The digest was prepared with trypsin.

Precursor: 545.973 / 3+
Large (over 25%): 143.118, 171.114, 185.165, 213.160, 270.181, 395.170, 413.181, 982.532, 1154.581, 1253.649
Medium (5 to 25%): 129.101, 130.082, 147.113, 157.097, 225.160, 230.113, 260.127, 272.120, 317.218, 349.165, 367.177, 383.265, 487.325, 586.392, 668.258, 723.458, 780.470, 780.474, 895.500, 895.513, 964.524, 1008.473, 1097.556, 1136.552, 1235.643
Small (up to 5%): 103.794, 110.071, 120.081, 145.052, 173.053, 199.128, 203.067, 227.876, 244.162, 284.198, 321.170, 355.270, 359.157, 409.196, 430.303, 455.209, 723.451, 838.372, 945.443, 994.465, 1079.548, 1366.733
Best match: AVVIVGDSN[+0.9840]GHVGLGIK (firm, 99%)
Modified residues: deamidation on N9 | Monoisotopic mass: 1634.8992 Da | Share of listed intensity explained: 69% | Cleavages seen: 14 of 16 | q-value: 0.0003
Assignments:
immonium H	110.071
y1-H2O	129.101
a2	143.118
y1	147.113
int. VG	157.097
b2	171.114
int. VI-CO	185.165
int. DS	203.067
int. VI	213.160
b3	270.181
int. LGI	284.198
y3	317.218
a4	355.270
int. VGDS	359.157
b4	383.265
y4	430.303
y5	487.325
y6	586.392
y7	723.451
y8	780.474
y9	895.500
y10-H2O	964.524
y10	982.532
y11-H2O	1079.548
y11	1097.556
y12	1154.581
y13-H2O	1235.643
y13	1253.649
y14	1366.733